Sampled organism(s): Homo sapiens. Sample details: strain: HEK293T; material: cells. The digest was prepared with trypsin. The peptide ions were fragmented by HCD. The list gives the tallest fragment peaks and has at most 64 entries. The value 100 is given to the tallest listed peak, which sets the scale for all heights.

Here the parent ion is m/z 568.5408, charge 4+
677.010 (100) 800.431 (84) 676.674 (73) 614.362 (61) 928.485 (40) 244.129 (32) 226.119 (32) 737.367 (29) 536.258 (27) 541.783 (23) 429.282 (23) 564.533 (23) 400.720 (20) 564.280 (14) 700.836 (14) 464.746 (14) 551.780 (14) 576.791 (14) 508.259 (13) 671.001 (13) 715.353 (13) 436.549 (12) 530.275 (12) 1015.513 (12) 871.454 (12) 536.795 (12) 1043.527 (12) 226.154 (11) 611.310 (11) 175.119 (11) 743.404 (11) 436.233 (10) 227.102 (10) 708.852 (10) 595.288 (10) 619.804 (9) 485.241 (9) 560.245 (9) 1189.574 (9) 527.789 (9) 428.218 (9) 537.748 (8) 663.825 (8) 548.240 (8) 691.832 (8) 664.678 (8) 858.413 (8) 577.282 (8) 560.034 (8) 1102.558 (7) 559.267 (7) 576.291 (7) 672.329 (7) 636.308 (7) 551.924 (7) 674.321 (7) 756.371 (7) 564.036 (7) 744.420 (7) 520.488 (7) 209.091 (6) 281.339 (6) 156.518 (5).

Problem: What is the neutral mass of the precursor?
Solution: Neutral mass: 2270.134 Da; formula: (m/z − 1.00728) × 4.

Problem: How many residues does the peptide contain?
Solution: Its length is 24 residues.

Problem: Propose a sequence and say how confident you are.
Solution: KDPSKNQGGGLSSSGAGEGQGPKK 99%

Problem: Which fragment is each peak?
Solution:
b(2)-H2O: 226.119
PK internal: 226.154
b(2)-NH3: 227.102
b(2): 244.129
y(8)^2: 400.720
b(4): 428.218
y(4): 429.282
y(9)^2: 436.233
y(10)^2: 464.746
b(10)^2: 485.241
y(11)^2: 508.259
b(11)^2: 541.783
y(12)^2: 551.780
precursor-H2O^4: 564.036
precursor-NH3^4: 564.280
precursor-NH3^4+i: 564.533
b(12)-H2O^2: 576.291
b(12)-NH3^2: 576.791
y(13)^2: 595.288
y(6): 614.362
b(13)-H2O^2: 619.804
b(14)-NH3^2: 663.825
b(14)^2: 672.329
y(22)^3: 676.674
y(22)^3+i: 677.010
b(15)-H2O^2: 691.832
b(15)^2: 700.836
y(16)^2: 708.852
y(17)^2: 737.367
y(7): 743.404
b(17)-NH3^2: 756.371
y(8): 800.431
y(19)^2: 858.413
y(9): 871.454
y(10): 928.485
y(11): 1015.513
y(12): 1102.558
y(13): 1189.574

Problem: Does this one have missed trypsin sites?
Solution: The chain stayed uncut after K1, K5 and K23, which makes 3.

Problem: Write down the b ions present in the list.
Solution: b2, b4, b10, b11, b14 and b15.

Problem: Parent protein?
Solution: Bifunctional glutamate/proline--tRNA ligase (EPRS1, P07814), residues 987 to 1010.